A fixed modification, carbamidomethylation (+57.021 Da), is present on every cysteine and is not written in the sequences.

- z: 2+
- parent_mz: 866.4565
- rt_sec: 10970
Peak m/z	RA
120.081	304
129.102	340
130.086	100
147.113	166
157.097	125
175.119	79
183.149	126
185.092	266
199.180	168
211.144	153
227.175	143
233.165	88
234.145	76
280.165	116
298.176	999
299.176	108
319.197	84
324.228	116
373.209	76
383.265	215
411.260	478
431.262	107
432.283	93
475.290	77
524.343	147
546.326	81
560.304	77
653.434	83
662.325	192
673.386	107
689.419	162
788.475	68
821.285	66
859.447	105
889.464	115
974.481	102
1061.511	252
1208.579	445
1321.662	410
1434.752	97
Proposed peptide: SPLIIFSDADLENAVK 0.90
Elemental formula: C78H126N18O26
Intensity explained: 80%
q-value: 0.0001
Observed mass: 1730.898 Da
Order not shown by the fragments: S1-P2, A9-D10, N13-V15
What each peak is: b3 (298.176), b4 (411.260), y11 (1208.579), y12 (1321.662), y1-H2O (129.102), imm(F) (120.081), b2 (185.092), y10 (1061.511), a4 (383.265), internal-LI-CO (199.180), y1 (147.113), internal-PL (211.144), b5 (524.343), internal-LI (227.175), internal-PL-CO (183.149), a2 (157.097), internal-PLI (324.228), b3-H2O (280.165), y4 (431.262), y6 (673.386), y8 (859.447), y9 (974.481), y1-NH3 (130.086), y13 (1434.752), y5 (560.304)

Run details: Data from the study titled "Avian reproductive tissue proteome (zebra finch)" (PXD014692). The sample is from Taeniopygia guttata. The study characterises the germline-restricted chromosome (GRC) of the zebra finch and tests whether GRC-linked gene paralogs are translated. Testes from seven males and ovaries from two females were analysed by gel-fractionated shotgun proteomics, searching for peptides specific to GRC-linked versus autosomal paralogs. Recorded for this sample: run type: fraction series; extract: RIPA buffer protein extract, SDS-PAGE in-gel tryptic digest. The proteins underwent trypsin digestion. Fragment spectra were generated by HCD and measured on Q Exactive.